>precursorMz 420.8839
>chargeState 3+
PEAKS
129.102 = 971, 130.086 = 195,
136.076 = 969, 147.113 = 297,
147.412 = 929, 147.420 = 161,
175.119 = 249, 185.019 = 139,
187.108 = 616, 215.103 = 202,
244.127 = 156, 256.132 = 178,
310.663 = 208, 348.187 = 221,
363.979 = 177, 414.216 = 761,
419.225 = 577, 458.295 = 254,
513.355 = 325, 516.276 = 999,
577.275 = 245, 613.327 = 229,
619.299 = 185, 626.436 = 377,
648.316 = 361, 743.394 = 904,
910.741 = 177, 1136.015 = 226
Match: YLHYAPPASNK (confidence 0.99)
Modified residues: none
Calculated mass: 1259.6299 Da
Share of listed intensity explained: 53%
Bonds covered: 7 of 10
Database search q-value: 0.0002
Measured neutral mass: 1259.630 Da
Explained peaks: 147.113 [y1 +K], 348.187 [y3 +SN], 419.225 [y4 +A], 516.276 [y5 +P], 613.327 [y6 +P], 414.216 [b3 +YLH], 577.275 [b4 +Y], 648.316 [b5 +A], 129.102 [y1-H2O], 130.086 [y1-NH3], 244.127 [y2-NH3], 136.076 [imm. Y]

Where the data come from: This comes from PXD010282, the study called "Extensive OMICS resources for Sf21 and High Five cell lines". The study covers Spodoptera frugiperda and Trichoplusia ni. The sample: strain: High Five; material: cells; extract: tryptic peptides, high pH reversed-phase prefractionated; method: MaxQuant Andromeda peak list, HCD FTMS. The proteins were cleaved with trypsin. Processing: isotope clusters collapsed and converted to charge 1; other peaks left as measured.